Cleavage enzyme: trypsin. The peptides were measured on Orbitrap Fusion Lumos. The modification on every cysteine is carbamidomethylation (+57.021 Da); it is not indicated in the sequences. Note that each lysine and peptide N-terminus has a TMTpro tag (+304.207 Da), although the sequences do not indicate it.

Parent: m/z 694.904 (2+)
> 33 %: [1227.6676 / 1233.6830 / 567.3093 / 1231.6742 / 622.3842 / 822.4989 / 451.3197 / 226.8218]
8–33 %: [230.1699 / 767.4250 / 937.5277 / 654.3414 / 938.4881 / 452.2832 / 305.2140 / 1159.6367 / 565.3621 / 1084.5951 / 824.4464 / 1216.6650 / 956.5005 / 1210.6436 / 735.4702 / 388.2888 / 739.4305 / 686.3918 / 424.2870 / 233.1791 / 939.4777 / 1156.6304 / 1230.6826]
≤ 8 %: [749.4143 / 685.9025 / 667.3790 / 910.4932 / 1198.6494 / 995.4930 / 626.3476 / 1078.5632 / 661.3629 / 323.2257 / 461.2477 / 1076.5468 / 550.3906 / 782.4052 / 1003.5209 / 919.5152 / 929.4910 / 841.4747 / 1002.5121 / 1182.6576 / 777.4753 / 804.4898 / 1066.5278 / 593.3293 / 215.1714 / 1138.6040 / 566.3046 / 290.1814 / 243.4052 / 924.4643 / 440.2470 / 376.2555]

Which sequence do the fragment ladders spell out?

The uncharged mass of the precursor at m/z 694.904 (2+) is 1387.793 Da.

y fragments, read from the C-terminus, starting with one water and one proton (19.018):
y1 451.3197: +432.3019 = K(+304.21)
y2 565.3621: +114.0424 = N
y3 622.3842: +57.0221 = G
y4 735.4702: +113.0860 = L/I
y5 822.4989: +87.0287 = S
y6 937.5277: +115.0288 = D
Last y ion to whole peptide (MH+): 451.27 = F with the terminal +304.21

b ladder, starting at 1.007 for a proton, read from the N-terminus:
b1 452.2832: +451.2759 = F with the terminal +304.21
b2 567.3093: +115.0261 = D
b3 654.3414: +87.0321 = S
b4 767.4250: +113.0836 = L/I
b5 824.4464: +57.0214 = G
b6 938.4881: +114.0417 = N
Spacing between the final b ion and MH+ minus water: 432.30 = K(+304.21)

The peptide assignment is FDSLGNK, for which the calculated mass is 1387.796 Da. The steps do not tell L from I, so the letters chosen there are not shown by the ladders.

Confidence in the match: 99%
Ions assigned: intact tag 305.2140, a1 424.2870, y1 451.3197, b1 452.2832, y2 565.3621, b2 567.3093, y3 622.3842, a3 626.3476, b3 654.3414, precursor-H2O 2+ 685.9025, precursor-NH3 2+ 686.3918, y4 735.4702, a4 739.4305, b4-H2O 749.4143, b4 767.4250, y5-H2O 804.4898, y5 822.4989, b5 824.4464, a6 910.4932, y6-H2O 919.5152, y6 937.5277, b6 938.4881